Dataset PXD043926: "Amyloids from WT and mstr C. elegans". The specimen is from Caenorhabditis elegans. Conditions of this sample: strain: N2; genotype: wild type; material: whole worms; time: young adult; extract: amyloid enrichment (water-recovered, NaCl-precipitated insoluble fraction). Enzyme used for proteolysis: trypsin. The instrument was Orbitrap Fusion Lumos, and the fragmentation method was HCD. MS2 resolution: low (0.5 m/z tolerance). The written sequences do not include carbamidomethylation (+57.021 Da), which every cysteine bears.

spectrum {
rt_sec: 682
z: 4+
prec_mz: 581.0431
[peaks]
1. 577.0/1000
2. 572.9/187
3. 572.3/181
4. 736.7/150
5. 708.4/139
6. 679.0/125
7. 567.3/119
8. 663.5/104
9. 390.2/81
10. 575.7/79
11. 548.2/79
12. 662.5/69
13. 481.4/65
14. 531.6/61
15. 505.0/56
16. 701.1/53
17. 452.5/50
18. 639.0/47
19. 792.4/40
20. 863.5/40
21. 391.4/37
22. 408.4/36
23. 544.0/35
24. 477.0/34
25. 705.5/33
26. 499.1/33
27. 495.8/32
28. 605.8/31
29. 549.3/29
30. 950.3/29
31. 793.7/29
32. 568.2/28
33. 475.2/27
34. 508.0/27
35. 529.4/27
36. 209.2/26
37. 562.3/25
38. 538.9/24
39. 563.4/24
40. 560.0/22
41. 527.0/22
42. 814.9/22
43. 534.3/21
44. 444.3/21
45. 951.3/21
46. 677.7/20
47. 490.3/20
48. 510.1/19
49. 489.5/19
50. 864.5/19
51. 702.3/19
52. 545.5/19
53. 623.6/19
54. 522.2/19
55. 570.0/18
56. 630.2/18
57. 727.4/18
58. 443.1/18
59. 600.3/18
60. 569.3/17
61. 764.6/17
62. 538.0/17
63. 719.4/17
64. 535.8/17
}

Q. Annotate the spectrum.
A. y4 at 390.2; y7 +ESW at 792.4; y8 +A at 863.5; y13 2+ at 701.1; y14 2+ +A at 736.7; y20 3+ at 708.4; y12-H2O 2+ or y6 at 663.5; p-H2O 4+ at 577.0; y8 iso1 at 864.5

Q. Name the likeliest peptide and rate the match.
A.
1. QAHAVNTKAGKQHSAESWGTGR	99%